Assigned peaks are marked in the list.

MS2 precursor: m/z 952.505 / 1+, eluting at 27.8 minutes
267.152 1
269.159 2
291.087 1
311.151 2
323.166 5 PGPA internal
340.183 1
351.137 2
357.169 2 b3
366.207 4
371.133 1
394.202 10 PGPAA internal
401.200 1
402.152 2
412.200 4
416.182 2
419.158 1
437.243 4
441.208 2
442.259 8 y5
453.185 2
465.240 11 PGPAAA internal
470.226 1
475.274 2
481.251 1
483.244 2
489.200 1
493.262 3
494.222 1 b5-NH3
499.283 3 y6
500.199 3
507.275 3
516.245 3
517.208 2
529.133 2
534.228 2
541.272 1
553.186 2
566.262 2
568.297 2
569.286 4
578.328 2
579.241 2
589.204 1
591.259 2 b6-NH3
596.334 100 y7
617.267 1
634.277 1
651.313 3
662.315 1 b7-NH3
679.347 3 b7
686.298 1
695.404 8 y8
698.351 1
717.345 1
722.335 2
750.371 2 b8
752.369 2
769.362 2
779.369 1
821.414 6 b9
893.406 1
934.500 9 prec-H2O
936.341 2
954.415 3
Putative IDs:
#1 QEVPGPAAAL (prob. 0.99)
Monoisotopic mass: 951.5025 Da
Matched intensity: 65%
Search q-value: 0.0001
Taxon: Homo sapiens

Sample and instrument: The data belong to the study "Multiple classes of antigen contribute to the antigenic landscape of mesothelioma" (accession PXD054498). Sample from Homo sapiens. Sample details: material: pleural effusion cells; clinical group: epithelioid malignant pleural mesothelioma; extract: HLA class I peptides (W6/32 immunoprecipitation). Enzyme: none (no digestion step). The mass spectrometer used for acquisition was Bruker Daltonics timsTOF series.